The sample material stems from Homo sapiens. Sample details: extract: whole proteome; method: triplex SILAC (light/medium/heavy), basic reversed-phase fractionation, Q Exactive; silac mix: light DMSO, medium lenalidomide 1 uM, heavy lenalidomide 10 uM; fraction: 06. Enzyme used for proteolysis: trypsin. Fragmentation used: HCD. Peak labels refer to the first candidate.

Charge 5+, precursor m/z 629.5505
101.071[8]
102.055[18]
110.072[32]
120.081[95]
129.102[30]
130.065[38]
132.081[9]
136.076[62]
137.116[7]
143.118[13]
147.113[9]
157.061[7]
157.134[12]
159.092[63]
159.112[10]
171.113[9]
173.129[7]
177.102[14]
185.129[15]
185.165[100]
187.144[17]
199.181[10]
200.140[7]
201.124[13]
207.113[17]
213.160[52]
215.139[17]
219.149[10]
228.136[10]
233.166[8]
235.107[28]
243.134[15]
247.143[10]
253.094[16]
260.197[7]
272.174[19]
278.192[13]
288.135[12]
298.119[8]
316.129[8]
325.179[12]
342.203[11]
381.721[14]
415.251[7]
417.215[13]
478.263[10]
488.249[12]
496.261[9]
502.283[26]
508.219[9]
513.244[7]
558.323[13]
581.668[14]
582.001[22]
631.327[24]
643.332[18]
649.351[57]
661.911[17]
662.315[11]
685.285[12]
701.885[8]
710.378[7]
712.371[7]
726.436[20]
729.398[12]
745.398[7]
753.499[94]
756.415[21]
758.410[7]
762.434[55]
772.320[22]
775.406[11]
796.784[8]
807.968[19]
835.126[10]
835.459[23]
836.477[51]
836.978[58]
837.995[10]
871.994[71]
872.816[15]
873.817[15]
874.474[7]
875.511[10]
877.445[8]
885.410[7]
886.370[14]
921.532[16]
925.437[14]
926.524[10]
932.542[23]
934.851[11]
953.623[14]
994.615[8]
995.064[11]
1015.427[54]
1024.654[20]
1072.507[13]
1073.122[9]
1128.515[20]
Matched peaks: y1 +K (147.113) | y2 +L (260.197) | y8 (994.615) | y11 2+ +SLK (661.911) | y12 2+ +E (726.436) | y13 2+ +Y (807.968) | y14 2+ +G (836.477) | y15 2+ +A (871.994) | y15 3+ (581.668) | y16 2+ +V (921.532) | y17 2+ +F (995.064) | y19 2+ +GV (1073.122) | y21 3+ +DK (796.784) | y22 3+ +D (835.126) | y23 3+ +I (872.816) | y24 3+ +W (934.851) | b2 +VL (213.160) | b3 +E (342.203) | y1-H2O (129.102) | b11-NH3 2+ (643.332) | a2 (185.165) | internal VAG (228.136) | E immonium (102.055) | H immonium (110.072) | F immonium (120.081) | Y immonium (136.076) | W immonium (159.092) | y15 3+ isotope (582.001) | y22 3+ isotope (835.459) | y14 2+ isotope (836.978)
Proposed peptides:
1. VLEWIDDKGVFVAGYESLKKNEILHLK | 0.99
Chemical formula: C147H231N35O41
Calculated monoisotopic mass: 3142.7067 Da
Mass error: +3.0 ppm
Share of listed intensity explained: 45%
Source protein: Integrator complex assembly factor WDR73 (WDR73, Q6P4I2)
Taxon: Homo sapiens
Order not shown by the fragments: V1-L2, D7-K8, G9-V10, S17-K19, K20-H25